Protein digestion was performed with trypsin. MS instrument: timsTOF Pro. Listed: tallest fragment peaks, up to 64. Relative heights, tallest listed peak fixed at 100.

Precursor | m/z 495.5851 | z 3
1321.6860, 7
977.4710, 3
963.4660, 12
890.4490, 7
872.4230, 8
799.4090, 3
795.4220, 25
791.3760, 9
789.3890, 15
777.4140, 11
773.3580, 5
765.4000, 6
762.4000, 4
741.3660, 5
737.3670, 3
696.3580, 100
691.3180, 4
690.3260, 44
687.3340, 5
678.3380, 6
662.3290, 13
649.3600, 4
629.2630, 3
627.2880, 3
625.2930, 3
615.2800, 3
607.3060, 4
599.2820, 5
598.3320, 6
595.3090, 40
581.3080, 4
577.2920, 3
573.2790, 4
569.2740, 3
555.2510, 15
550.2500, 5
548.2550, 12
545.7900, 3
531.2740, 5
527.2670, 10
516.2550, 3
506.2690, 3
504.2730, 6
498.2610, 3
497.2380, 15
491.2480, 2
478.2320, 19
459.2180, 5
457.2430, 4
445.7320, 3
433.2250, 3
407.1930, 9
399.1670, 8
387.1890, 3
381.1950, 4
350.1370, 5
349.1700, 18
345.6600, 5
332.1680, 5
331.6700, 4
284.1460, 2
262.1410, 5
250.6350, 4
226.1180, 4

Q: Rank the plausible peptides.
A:
1. YKDPWVTVFSDK (99%)

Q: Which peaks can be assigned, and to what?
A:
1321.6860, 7 y11
977.4710, 3 ?
963.4660, 12 ?
890.4490, 7 b7
872.4230, 8 b7-H2O
799.4090, 3 ?
795.4220, 25 y7
791.3760, 9 ?
789.3890, 15 b6
777.4140, 11 y7-H2O
773.3580, 5 ?
765.4000, 6 ?
762.4000, 4 ?
741.3660, 5 ?
737.3670, 3 ?
696.3580, 100 y6
691.3180, 4 ?
690.3260, 44 b5
687.3340, 5 ?
678.3380, 6 y6-H2O
662.3290, 13 a5
649.3600, 4 ?
629.2630, 3 ?
627.2880, 3 ?
625.2930, 3 ?
615.2800, 3 ?
607.3060, 4 ?
599.2820, 5 ?
598.3320, 6 ?
595.3090, 40 y5
581.3080, 4 ?
577.2920, 3 y5-H2O
573.2790, 4 ?
569.2740, 3 ?
555.2510, 15 ?
550.2500, 5 ?
548.2550, 12 ?
545.7900, 3 ?
531.2740, 5 y9-NH3++
527.2670, 10 ?
516.2550, 3 ?
506.2690, 3 ?
504.2730, 6 ?
498.2610, 3 ?
497.2380, 15 ?
491.2480, 2 y8++
478.2320, 19 y4-H2O
459.2180, 5 ?
457.2430, 4 ?
445.7320, 3 b7++
433.2250, 3 ?
407.1930, 9 b3
399.1670, 8 internal-DPW
387.1890, 3 ?
381.1950, 4 ?
350.1370, 5 internal-FSD
349.1700, 18 y3
345.6600, 5 b5++
332.1680, 5 ?
331.6700, 4 ?
284.1460, 2 ?
262.1410, 5 y2
250.6350, 4 ?
226.1180, 4 ?

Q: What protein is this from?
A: Protease-4 (SAMN05444388_101194, A0A1M5G010), residues 61 to 72 (not unique: other genes encoding it, 1).

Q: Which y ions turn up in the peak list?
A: y2, y3, y5, y6, y7, y8 and y11.